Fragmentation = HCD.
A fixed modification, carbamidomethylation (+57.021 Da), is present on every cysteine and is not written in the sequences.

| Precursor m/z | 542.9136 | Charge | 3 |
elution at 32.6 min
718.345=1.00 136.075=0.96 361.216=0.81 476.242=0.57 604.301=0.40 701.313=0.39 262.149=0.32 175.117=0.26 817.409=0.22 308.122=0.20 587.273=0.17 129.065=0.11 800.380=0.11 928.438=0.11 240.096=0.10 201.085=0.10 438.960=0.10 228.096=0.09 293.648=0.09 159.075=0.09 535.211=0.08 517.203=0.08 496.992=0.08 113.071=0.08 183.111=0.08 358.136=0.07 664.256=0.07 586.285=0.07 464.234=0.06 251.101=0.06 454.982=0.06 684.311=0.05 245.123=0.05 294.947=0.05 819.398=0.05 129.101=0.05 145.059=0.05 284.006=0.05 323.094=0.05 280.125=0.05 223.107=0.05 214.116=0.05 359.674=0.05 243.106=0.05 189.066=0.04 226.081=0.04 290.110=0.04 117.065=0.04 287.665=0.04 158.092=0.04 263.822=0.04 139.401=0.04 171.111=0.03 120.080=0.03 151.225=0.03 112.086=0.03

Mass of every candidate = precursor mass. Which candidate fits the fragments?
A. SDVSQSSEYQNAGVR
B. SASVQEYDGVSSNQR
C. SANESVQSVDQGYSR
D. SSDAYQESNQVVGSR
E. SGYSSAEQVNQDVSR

E fits best.

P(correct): 0.99
Identified fragments: 718.345 y6, 136.075 imm. Y, 361.216 y3, 476.242 y4, 604.301 y5, 701.313 y6-NH3, 262.149 y2, 175.117 y1, 817.409 y7, 308.122 b3, 587.273 y5-NH3, 800.380 y7-NH3, 928.438 y8-NH3, 201.085 int(AE), 293.648 y5-H2O²⁺, 159.075 int(SA), 535.211 b6-H2O, 664.256 b7-H2O, 586.285 y5-H2O, 464.234 y8-H2O²⁺, 251.101 int(YS), 245.123 y2-NH3, 145.059 b2, 280.125 a3, 223.107 int(YS-CO), 214.116 int(VN), 359.674 y6²⁺, 243.106 int(NQ), 290.110 b3-H2O, 117.065 a2, 158.092 y1-NH3, 112.086 imm. R-NH3